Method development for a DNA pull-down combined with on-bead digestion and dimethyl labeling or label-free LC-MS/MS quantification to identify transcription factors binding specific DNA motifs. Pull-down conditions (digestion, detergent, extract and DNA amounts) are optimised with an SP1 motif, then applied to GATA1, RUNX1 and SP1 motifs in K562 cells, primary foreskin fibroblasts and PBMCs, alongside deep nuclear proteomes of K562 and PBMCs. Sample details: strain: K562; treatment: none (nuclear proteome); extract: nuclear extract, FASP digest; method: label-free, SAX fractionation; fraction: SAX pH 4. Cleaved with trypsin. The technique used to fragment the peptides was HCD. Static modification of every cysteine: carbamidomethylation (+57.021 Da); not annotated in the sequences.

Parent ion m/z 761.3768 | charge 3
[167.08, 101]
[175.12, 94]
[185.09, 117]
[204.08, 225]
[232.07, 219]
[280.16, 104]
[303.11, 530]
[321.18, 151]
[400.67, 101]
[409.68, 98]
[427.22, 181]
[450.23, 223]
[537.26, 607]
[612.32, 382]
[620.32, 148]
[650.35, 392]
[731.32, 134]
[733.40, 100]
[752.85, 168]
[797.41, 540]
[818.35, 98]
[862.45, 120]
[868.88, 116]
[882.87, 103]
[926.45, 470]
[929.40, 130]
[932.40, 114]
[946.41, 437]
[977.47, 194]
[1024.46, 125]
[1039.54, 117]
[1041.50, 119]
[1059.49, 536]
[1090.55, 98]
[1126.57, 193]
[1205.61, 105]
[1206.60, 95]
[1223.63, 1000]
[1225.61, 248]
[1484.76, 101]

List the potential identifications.
KEEETNSQLPSLEFLSSTSR
Reliability: near certain

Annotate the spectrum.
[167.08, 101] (?)
[175.12, 94] (y1)
[185.09, 117] (b3-H2O++)
[204.08, 225] (?)
[232.07, 219] (?)
[280.16, 104] (?)
[303.11, 530] (?)
[321.18, 151] (?)
[400.67, 101] (b7-H2O++)
[409.68, 98] (b7++)
[427.22, 181] (int PSLE)
[450.23, 223] (y4)
[537.26, 607] (y5)
[612.32, 382] (y11++)
[620.32, 148] (?)
[650.35, 392] (y6)
[731.32, 134] (b6)
[733.40, 100] (?)
[752.85, 168] (?)
[797.41, 540] (y7)
[818.35, 98] (b7)
[862.45, 120] (?)
[868.88, 116] (?)
[882.87, 103] (?)
[926.45, 470] (y8)
[929.40, 130] (?)
[932.40, 114] (?)
[946.41, 437] (b8)
[977.47, 194] (?)
[1024.46, 125] (?)
[1039.54, 117] (y9)
[1041.50, 119] (?)
[1059.49, 536] (b9)
[1090.55, 98] (?)
[1126.57, 193] (y10)
[1205.61, 105] (y11-H2O)
[1206.60, 95] (y11-NH3)
[1223.63, 1000] (y11)
[1225.61, 248] (?)
[1484.76, 101] (?)

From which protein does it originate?
Zinc finger and BTB domain-containing protein 3 (ZBTB3, Q9H5J0), residues 182 to 201.

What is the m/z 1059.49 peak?
The signal at m/z 1059.49 is annotated b9: the first 9 residues (KEEETNSQL), charge 1+.

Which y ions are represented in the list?
y1, y4, y5, y6, y7, y8, y9, y10 and y11.